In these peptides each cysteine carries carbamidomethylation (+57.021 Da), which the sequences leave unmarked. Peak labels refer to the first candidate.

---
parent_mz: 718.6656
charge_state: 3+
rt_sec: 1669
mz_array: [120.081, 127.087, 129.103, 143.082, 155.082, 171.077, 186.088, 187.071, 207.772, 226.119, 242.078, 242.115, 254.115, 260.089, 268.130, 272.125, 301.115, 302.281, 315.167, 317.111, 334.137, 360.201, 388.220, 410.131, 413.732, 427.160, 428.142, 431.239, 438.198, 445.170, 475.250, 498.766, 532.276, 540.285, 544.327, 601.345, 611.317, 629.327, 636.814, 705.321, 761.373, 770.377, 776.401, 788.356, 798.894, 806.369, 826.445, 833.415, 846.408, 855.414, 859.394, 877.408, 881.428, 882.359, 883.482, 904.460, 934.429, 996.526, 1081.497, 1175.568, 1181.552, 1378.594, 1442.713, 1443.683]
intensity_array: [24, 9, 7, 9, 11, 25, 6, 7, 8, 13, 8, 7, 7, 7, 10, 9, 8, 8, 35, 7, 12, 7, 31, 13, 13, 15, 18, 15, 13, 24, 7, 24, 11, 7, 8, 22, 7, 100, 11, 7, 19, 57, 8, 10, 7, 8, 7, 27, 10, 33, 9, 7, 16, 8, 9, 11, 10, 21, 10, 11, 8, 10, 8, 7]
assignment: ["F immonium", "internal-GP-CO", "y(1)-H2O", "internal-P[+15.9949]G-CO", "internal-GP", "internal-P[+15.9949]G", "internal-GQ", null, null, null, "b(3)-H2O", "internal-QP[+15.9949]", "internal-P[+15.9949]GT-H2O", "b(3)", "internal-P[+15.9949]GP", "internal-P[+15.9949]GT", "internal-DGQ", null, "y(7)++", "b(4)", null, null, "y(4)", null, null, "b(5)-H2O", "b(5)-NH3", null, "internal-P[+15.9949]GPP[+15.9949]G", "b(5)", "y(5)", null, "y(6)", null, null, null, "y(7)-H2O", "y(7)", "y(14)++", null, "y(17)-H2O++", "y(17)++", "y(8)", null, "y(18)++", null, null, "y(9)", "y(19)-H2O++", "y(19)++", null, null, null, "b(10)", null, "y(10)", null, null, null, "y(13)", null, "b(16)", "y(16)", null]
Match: GSDGQP[+15.9949]GPP[+15.9949]GPP[+15.9949]GTAGFPGSP[+15.9949]GAK (more likely than not)

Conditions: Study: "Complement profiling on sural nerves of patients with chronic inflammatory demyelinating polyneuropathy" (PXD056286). This sample is of Homo sapiens origin. Experimental condition: material: sural nerve. Proteins were cut into peptides with trypsin. Spectra were acquired by HCD fragmentation; the instrument was Q Exactive HF.